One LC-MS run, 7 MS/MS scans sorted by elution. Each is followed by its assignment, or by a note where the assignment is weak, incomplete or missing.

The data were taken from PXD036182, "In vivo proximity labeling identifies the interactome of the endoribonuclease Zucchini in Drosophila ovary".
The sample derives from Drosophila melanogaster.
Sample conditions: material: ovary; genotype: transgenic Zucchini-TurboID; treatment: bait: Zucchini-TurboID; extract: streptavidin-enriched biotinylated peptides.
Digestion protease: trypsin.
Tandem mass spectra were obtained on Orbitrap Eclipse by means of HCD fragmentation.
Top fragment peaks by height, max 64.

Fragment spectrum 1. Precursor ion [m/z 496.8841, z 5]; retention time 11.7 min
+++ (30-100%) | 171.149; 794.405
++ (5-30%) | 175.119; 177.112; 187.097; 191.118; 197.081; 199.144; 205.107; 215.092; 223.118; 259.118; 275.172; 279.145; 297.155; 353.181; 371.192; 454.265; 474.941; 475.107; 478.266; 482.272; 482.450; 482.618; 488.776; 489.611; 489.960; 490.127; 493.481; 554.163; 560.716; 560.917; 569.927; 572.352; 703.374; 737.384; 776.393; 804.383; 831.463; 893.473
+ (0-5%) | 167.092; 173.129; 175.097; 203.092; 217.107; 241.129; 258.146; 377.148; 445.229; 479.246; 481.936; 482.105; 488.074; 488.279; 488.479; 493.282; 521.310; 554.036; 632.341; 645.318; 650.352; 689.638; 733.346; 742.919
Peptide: QAKRPLVIVGKGSAYAHAENTLR as its M+1 isotope (prob. 0.50)
Explained peaks:
175.119: y1
493.282: p-NH3^5+
493.481: p-NH3^5+ iso1
632.341: y5
645.318: y12^2+
703.374: y6
893.473: y17^2+

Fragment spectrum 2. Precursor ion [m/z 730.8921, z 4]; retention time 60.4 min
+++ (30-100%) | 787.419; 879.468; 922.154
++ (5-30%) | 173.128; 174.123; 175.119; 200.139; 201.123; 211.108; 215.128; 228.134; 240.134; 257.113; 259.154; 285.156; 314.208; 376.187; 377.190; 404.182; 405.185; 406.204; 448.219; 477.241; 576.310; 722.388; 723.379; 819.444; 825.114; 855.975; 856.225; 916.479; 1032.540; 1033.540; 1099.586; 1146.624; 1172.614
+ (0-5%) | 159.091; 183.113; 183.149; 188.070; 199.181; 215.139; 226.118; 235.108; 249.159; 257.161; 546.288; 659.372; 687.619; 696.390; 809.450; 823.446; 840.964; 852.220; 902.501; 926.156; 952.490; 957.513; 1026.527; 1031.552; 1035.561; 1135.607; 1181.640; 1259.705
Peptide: [Carbamidomethyl]-VQYLPSWQRALRTEAIVEFVASGSR (prob. 0.35)
Explained peaks:
159.091: Imm-W
175.119: y1
257.161: a2
285.156: b2
376.187: internal-VEF
406.204: y4
448.219: b3
477.241: y5
576.310: y6
723.379: y7
787.419: y21^3+
825.114: y22^3+
879.468: y23^3+
922.154: y24^3+
1099.586: b18^2+
1135.607: y11

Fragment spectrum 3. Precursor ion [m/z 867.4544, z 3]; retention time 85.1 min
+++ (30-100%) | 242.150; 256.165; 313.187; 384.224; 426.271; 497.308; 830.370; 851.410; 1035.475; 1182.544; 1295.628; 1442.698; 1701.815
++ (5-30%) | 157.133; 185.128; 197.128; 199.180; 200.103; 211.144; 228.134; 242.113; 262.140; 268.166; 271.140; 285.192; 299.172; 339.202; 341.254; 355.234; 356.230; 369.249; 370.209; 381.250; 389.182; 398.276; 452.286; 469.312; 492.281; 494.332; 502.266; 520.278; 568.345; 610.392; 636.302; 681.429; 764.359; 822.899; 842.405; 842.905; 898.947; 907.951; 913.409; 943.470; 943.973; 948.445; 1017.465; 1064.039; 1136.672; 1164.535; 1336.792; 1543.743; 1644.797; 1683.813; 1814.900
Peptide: unknown

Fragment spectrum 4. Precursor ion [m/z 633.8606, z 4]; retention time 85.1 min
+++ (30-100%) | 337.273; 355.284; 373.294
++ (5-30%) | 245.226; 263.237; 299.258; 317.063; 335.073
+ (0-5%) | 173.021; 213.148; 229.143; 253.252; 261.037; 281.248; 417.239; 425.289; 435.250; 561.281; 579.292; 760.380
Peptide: TLLDKC[Carbamidomethyl]PLVKTIIYIEDQLQK as its M+1 isotope (prob. 0.25)
Explained peaks:
760.380: y6

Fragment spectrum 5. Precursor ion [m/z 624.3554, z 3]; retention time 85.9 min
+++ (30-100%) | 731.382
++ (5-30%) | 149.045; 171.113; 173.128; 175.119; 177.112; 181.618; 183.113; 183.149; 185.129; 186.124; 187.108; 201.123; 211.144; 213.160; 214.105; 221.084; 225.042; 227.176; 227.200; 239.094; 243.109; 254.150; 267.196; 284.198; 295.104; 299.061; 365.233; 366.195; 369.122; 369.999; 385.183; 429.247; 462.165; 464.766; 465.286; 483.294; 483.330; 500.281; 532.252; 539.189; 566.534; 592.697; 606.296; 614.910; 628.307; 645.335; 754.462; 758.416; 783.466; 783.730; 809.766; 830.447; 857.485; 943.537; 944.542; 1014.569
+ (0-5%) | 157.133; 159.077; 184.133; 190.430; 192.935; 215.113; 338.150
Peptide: [Carbamidomethyl]-NAAAFLLVALVPSQPFR (prob. 0.55)
Explained peaks:
175.119: y1
215.113: a2
243.109: b2
284.198: internal-LVA
366.195: y6^2+
385.183: b4
532.252: b5
628.307: b6-NH3
645.335: b6
731.382: y6
758.416: b7
830.447: y7
857.485: b8
943.537: y8
944.542: y8 iso1
1014.569: y9

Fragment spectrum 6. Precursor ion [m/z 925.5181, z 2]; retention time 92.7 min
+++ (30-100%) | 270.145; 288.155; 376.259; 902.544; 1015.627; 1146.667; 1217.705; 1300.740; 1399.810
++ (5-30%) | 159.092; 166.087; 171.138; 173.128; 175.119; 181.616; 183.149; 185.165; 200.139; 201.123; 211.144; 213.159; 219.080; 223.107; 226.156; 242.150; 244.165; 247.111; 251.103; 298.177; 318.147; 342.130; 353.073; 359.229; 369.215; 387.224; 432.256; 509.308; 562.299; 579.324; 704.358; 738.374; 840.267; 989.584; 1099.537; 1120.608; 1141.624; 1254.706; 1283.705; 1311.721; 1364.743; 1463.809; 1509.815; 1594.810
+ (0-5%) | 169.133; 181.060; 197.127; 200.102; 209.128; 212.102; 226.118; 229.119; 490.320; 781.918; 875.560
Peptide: SSLVVM[Oxidation]AMLPIIFGSIR (prob. 0.99)
Calculated monoisotopic mass: 1849.0205 Da; Protein: Signal peptide peptidase (spp, A7KX19); Order not shown by the fragments: S1-L3, P10-I12, G14-I16
Explained peaks:
173.128: internal-SL-CO
175.119: y1
183.149: internal-LP-CO
185.165: internal-LV-CO
201.123: internal-SL
211.144: internal-LP
213.159: internal-LV
219.080: internal-M[Oxidation]A
247.111: internal-VM[Oxidation]
270.145: b3-H2O
288.155: b3
318.147: internal-VM[Oxidation]A
359.229: a4
369.215: b4-H2O
387.224: b4
432.256: y4
562.299: y5-NH3
579.324: y5
704.358: b7
902.544: y8
1015.627: y9
1146.667: y10
1217.705: y11
1300.740: y12-CH4SO
1364.743: y12
1399.810: y13-CH4SO
1463.809: y13

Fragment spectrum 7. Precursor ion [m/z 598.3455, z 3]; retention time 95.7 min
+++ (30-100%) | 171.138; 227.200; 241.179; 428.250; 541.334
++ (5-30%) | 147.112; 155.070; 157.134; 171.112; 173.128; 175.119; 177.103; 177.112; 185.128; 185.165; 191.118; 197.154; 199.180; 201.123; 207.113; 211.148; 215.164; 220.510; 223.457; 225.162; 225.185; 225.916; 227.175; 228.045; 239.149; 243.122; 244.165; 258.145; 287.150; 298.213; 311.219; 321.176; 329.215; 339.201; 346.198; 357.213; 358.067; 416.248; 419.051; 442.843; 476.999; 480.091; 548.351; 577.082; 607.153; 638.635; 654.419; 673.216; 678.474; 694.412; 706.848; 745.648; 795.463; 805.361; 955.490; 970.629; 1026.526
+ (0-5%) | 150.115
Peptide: [Carbamidomethyl]-VTVALLLAC[Carbamidomethyl]TFLLSSK (prob. 0.75)
Explained peaks:
147.112: y1
258.145: b2
298.213: internal-ALL
321.176: y3
329.215: a3
339.201: b3-H2O
357.213: b3
416.248: y4-H2O
428.250: b4
541.334: b5
654.419: b6
694.412: y6
795.463: y7
955.490: y8
1026.526: y9